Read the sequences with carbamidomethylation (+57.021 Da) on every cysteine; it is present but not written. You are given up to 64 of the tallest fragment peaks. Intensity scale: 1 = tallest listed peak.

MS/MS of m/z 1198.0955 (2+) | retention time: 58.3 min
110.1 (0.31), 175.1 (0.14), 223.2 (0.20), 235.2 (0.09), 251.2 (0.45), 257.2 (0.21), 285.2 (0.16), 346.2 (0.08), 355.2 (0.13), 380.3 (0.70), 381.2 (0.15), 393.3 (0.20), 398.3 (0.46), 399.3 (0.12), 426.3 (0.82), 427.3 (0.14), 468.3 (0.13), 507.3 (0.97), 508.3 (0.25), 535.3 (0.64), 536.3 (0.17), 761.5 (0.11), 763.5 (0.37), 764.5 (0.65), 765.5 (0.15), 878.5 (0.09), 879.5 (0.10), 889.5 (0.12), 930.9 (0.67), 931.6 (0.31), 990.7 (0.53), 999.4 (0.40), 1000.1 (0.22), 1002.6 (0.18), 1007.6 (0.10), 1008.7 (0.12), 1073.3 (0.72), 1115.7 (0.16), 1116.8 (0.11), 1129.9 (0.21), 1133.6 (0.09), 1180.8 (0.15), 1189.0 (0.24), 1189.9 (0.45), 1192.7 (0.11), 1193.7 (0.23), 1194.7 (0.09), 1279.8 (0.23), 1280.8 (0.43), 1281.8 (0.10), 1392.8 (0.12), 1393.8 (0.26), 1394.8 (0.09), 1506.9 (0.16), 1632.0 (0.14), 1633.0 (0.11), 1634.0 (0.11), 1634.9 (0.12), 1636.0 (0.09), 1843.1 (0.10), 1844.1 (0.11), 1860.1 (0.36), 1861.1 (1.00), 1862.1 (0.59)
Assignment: HLFHPEQLISGKEDAAN[Deamidated]NFAR (prob. 75%); else HLFHPEQLISGKEDAANN[Deamidated]FAR (prob. 25%)
The fragments leave the site open.
Species: Toxoplasma gondii
Matched peaks, assuming the first:
y17	1861.1
y4	507.3
y19²⁺	1073.3
b3-H2O	380.3
y17²⁺	930.9
y7	764.5
b4	535.3
y17+i	1862.1
b3	398.3
b2	251.2
y12	1280.8
y18²⁺	999.4
y13	1393.8
y4+i	508.3
precursor-H2O²⁺	1189.0
y11	1193.7
y20²⁺	1129.9
a2	223.2
y3	393.3
b8	1002.6
b4+i	536.3
y14	1506.9
b9	1115.7
y7+i	765.5
b3-H2O+i	381.2
y1	175.1
b14	1632.0
b7	889.5
y9	1008.7
b3+i	399.3
b9+i	1116.8
y17-H2O+i	1844.1
b6	761.5
b14+i	1633.0
y17-H2O	1843.1
y12+i	1281.8
y8	879.5
y13+i	1394.8
y11+i	1194.7

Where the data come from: Sample origin: Toxoplasma gondii. The protease used was trypsin. MS used: Orbitrap Eclipse. Fragment tolerance: 0.5 m/z.